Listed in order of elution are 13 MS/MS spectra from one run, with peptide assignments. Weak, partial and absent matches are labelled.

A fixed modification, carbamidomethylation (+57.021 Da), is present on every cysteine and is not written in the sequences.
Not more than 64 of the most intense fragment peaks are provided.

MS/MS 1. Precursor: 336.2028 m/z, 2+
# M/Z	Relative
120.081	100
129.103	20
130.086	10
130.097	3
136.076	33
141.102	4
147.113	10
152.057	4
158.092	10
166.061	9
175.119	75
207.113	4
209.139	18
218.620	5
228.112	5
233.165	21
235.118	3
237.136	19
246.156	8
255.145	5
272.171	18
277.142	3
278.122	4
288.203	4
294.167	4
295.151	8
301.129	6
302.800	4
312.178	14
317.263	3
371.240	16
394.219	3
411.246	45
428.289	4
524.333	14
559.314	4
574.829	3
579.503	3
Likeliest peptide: unassigned

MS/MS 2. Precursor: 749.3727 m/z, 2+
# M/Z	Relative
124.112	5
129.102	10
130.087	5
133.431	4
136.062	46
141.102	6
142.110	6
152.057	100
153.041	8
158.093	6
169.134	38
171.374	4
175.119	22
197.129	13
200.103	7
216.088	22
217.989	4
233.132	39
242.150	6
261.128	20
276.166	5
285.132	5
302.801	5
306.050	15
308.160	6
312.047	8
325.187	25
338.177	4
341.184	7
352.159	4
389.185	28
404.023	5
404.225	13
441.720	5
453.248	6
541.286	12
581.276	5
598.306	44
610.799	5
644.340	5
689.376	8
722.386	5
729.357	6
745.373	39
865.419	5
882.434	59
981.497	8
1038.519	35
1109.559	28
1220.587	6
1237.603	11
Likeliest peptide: unidentified

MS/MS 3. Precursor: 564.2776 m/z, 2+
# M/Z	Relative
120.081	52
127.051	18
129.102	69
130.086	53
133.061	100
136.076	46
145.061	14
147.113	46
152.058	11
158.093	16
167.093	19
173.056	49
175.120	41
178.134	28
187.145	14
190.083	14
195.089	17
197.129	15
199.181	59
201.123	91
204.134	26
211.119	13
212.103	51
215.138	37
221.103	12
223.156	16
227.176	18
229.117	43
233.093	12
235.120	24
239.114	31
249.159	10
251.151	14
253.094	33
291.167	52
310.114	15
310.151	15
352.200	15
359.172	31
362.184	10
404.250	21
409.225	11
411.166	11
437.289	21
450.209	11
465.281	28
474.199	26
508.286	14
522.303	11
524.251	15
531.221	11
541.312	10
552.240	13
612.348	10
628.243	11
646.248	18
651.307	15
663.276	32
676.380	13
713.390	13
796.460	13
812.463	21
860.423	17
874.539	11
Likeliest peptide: unidentified

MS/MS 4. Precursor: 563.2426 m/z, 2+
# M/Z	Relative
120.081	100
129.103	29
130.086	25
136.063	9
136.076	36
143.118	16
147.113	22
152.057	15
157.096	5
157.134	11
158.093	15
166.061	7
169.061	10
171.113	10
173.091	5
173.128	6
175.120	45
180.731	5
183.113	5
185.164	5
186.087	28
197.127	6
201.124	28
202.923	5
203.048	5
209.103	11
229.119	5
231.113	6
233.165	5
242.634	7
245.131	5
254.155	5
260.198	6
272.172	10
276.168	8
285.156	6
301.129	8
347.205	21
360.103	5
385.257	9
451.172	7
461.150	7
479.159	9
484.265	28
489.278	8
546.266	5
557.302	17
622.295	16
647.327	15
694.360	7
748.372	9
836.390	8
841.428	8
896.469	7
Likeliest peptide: not identified

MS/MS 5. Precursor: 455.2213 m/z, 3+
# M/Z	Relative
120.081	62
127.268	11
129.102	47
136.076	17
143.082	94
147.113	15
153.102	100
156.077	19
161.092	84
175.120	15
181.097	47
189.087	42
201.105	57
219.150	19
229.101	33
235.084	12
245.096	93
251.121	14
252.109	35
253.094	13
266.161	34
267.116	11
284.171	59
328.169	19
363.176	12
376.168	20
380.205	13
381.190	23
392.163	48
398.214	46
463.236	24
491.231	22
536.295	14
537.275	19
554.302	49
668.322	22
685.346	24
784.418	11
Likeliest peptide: unassigned

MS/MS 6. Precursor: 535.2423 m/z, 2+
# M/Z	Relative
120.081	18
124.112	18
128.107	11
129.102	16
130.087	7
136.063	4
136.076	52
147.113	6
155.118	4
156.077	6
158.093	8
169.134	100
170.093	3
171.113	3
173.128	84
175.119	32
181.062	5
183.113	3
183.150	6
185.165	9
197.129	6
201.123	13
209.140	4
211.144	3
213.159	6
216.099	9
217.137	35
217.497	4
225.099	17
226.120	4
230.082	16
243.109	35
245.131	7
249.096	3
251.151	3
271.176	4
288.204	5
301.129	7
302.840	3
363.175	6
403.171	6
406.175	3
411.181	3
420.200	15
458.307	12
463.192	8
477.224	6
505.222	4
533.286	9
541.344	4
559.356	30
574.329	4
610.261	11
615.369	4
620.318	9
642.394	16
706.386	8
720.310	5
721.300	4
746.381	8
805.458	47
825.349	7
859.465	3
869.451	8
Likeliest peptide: unknown

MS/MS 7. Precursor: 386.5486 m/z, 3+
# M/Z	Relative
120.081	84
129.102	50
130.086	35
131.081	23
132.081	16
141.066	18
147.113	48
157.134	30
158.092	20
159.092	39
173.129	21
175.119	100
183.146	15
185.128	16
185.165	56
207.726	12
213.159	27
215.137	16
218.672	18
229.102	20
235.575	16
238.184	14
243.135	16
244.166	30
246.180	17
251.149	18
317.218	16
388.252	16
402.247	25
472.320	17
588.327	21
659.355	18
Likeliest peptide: no peptide assigned

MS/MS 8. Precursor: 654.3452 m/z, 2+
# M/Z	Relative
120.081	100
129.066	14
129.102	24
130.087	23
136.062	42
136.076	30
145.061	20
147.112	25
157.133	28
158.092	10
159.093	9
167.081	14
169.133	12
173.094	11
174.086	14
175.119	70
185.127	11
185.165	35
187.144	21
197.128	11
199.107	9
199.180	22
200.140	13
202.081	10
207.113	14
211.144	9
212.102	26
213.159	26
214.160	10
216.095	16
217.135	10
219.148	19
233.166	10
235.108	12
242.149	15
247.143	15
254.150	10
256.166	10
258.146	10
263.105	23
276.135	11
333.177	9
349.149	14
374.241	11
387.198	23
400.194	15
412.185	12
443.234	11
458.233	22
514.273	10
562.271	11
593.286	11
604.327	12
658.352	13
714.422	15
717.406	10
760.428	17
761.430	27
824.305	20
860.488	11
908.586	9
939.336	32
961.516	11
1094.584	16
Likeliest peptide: no confident match

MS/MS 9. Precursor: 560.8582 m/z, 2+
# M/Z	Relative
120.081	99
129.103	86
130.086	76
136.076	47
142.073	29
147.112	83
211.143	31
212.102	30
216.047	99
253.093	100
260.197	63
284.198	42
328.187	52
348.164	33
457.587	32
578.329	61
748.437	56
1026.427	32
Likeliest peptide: HDLVLIGLLK
Estimated probability: 0.95
Bond coverage: 5 of 9; Protein: Hypoxanthine phosphoribosyltransferase (hpt, B4EU98); Organism: Proteus mirabilis
Annotation:
b2	253.093
y1-H2O	129.103
y1	147.112
y1-NH3	130.086
y2	260.197
b5	578.329
b7	748.437
internal DLV	328.187
internal LIG	284.198
b3-H2O	348.164

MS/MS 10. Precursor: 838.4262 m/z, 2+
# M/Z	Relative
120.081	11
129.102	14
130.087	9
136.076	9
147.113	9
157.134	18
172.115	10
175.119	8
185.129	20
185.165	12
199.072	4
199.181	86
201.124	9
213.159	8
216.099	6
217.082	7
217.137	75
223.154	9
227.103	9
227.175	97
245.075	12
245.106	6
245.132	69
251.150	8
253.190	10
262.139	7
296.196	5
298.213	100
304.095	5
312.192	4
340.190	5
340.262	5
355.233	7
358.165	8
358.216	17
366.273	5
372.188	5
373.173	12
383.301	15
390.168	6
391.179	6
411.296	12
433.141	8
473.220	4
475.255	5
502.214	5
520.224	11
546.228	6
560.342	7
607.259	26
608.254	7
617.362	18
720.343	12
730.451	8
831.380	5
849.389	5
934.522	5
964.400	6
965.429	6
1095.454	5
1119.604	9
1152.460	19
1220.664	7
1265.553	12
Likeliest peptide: unidentified

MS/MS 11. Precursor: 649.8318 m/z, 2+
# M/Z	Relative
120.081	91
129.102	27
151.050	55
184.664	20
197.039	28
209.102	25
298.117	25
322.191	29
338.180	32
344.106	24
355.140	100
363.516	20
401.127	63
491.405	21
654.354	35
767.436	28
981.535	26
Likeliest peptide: KEM[Oxidation]QALPFYR
Estimated probability: 0.50
Alternatives: other - 0.50
Annotation:
immonium F	120.081
y2	338.180

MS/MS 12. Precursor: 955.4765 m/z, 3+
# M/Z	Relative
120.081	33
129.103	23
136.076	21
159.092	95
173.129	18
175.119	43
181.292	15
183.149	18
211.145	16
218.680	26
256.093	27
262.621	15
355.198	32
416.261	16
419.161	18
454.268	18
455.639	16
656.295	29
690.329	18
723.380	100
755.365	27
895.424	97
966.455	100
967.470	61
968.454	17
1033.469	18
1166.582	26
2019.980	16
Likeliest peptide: none found

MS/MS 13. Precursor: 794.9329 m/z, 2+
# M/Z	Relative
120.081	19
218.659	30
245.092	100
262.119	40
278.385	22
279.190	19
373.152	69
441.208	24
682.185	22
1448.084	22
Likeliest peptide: unknown

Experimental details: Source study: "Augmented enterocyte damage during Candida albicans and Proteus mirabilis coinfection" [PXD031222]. Species listed for the study: Candida albicans and Proteus mirabilis HI4320. Conditions of this sample: strain: HI4320; medium: KBM cell culture medium; treatment: none (unconditioned medium); time: 5 h. Protein cleavage by trypsin. For these measurements the instrument was Q Exactive HF.